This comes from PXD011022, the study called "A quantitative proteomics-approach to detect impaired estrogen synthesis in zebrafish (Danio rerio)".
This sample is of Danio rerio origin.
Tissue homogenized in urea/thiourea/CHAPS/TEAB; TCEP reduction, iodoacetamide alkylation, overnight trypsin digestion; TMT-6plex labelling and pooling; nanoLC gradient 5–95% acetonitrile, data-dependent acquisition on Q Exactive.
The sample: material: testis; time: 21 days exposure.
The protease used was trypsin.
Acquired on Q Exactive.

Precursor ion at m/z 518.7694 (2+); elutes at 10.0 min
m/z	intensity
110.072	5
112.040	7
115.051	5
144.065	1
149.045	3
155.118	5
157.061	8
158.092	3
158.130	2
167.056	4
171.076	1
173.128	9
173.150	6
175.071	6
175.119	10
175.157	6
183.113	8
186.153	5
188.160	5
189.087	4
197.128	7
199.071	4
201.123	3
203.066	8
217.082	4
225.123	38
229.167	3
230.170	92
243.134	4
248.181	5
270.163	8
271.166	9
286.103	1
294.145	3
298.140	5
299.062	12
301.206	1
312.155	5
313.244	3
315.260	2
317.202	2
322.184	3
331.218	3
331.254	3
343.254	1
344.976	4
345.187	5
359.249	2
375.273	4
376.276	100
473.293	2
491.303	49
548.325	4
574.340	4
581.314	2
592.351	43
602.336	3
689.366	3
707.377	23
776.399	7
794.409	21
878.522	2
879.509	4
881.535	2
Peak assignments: y1 +K[TMT6plex] (376.28); y2 +D (491.30); y3 +T (592.35); y4 +D (707.38); y5 +S (794.41); b2 +[Acetyl]-SL (243.13); y1-NH3 (359.25); y2-H2O (473.29); y3-H2O (574.34); y4-H2O (689.37); y4-H2O++ (345.19); y5-H2O (776.40); b2-H2O (225.12); b3-H2O (312.16); internal-LS-CO (173.13); internal-SD-CO (175.07); internal-LS-H2O (183.11); internal-DT-CO (189.09); internal-DT-H2O (199.07); internal-LS (201.12); internal-SD (203.07); internal-DT (217.08); cleaved tag (230.17)
Proposed peptides:
1. [Acetyl]-SLSDTDK[TMT6plex], 99%
Chemical formula: C40[13C]4H74N9[15N]O18 | Theoretical neutral mass: 1035.5287 Da | Error: -4.3 ppm | Matched intensity: 72% | Protein match: Hemoglobin subunit alpha (hbaa1, Q90487) | Location: 2-8 | Order taken from the database: S1-L2